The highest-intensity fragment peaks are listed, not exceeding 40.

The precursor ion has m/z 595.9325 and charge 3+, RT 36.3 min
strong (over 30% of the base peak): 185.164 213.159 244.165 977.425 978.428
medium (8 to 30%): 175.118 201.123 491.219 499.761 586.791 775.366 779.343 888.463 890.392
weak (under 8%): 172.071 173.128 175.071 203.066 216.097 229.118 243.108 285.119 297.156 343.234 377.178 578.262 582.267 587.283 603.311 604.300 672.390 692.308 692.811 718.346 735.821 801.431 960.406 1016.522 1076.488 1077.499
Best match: DLSSGYSSQDAEKQDR (prob. 0.90)
Calculated mass: 1784.7813 Da
Precursor mass error: -3.1 ppm
Intensity explained: 14%
Fragment assignments:
ion	m/z
y1	175.118
a2	201.123
b2	229.118
y10^2+	582.267
y12^2+	692.308
y12^2+ 13C	692.811
y13^2+	735.821
y14^2+	779.343
y9	1076.488
y9 13C	1077.499
Apparently also in the isolation window: SSQSESEIVPK, charge 2, m/z 595.80; its peaks: b2 175.071, y2 244.165, y3 343.234, y6 672.390, y7 801.431, y8 888.463, y9 1016.522

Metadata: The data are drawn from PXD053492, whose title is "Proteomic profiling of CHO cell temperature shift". The sample derives from Cricetulus griseus. Conditions of this sample: strain: CHO-K1 (monoclonal antibody producing); material: cells; medium: SFM-II; treatment: temperature shift to 31 °C. The protease here was trypsin. Acquisition: HCD on Orbitrap Eclipse.